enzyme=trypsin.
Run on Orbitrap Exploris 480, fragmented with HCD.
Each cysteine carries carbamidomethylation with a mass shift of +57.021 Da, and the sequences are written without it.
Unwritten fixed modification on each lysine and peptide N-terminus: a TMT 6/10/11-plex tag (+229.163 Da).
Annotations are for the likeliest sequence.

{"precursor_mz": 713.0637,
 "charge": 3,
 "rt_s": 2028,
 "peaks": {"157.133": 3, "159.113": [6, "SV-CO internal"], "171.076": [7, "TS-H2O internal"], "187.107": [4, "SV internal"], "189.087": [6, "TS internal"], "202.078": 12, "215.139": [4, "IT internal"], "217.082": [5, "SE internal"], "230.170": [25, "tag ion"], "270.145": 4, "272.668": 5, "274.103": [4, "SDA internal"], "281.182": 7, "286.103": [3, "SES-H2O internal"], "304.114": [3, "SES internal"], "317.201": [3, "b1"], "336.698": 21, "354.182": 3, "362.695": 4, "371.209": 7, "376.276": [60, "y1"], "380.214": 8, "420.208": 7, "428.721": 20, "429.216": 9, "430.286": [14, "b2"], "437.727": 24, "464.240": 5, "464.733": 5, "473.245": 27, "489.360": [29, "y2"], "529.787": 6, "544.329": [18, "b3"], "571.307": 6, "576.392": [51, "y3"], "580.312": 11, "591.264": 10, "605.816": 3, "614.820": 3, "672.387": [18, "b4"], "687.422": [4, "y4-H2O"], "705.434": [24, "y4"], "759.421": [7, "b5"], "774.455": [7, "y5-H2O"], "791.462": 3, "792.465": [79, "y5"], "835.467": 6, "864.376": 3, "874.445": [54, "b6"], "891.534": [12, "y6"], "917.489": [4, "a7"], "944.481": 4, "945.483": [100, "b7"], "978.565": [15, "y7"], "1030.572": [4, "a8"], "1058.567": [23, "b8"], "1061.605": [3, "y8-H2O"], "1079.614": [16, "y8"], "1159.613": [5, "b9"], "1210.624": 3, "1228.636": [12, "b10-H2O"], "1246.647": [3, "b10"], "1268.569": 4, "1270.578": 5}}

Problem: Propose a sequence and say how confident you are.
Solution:
#1 SINQSDAITSVSESLK [confident]

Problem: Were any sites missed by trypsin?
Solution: Missed cleavages: none.

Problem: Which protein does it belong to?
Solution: N-acetyl-alpha-D-glucosaminyl L-malate synthase (AOB46_17110, A0A0N0ZV89, Chryseobacterium indologenes), residues 141 to 156 (shared; other genes: 3).